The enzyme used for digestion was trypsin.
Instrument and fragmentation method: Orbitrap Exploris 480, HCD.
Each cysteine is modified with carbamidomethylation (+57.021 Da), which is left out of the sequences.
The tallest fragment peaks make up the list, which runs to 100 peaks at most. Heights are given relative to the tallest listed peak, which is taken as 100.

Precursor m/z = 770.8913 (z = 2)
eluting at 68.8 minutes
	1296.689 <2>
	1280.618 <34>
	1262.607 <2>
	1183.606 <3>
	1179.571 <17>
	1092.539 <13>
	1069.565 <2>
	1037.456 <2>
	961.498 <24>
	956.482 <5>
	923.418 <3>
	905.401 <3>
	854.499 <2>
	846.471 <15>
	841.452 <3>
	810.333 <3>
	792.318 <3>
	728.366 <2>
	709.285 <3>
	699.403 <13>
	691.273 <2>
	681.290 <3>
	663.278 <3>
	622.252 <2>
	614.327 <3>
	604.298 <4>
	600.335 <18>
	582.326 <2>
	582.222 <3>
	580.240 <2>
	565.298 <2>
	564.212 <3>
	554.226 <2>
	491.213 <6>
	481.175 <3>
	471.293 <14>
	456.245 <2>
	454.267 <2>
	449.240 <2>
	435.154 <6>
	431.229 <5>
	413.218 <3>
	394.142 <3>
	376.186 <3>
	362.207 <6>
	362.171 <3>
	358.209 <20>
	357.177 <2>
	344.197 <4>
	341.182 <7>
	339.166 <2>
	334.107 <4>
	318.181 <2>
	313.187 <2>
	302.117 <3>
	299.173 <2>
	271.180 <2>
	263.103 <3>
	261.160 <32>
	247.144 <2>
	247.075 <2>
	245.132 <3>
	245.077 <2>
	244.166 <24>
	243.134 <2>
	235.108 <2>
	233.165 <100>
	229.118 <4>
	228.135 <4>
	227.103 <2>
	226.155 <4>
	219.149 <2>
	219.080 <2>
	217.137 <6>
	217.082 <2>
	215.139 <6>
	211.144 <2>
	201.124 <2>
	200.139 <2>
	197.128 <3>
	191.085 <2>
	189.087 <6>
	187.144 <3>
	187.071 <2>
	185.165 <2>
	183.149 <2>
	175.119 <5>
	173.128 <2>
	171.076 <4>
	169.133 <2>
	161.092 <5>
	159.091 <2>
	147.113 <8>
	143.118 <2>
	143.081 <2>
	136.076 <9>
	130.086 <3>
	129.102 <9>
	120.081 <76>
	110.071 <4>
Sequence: FITSMDFVELNPK
Match confidence: 99%
Modified residues: none
Molecular formula: C71H109N15O21S
Error: +2.4 ppm
Share of listed intensity explained: 81%
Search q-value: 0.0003
Measured neutral mass: 1539.768 Da
Order not fixed by the main ion series: F1-I2
Interpreted peaks:
120.081	F immonium
129.102	y1-H2O+
130.086	y1-NH3+
147.113	y1+
161.092	TS-CO internal
171.076	TS-H2O internal
187.144	IT-CO internal
189.087	TS internal
191.085	SM-CO internal
197.128	IT-H2O internal
200.139	LN-CO internal
201.124	VE-CO internal
215.139	IT internal
219.080	SM internal
219.149	FV-CO internal
226.155	y2-H2O+
228.135	LN internal
229.118	VE internal
233.165	a2+
235.108	DF-CO internal
243.134	EL internal
244.166	y2+
247.075	MD internal
247.144	FV internal
261.160	b2+
263.103	DF internal
334.107	SMD internal
339.166	ELN-H2O internal
341.182	y3-NH3+
344.197	b3-H2O+
357.177	ELN internal
358.209	y3+
362.171	DFV internal
362.207	b3+
376.186	FVE internal
394.142	MDF internal
431.229	b4-H2O+
435.154	TSMD internal
449.240	b4+
454.267	y4-NH3+
456.245	VELN internal
471.293	y4+
481.175	SMDF internal
491.213	DFVE internal
582.326	y5-H2O+
600.335	y5+
699.403	y6+
846.471	y7+
961.498	y8+
1092.539	y9+
1179.571	y10+
1262.607	y11-H2O+
1280.618	y11+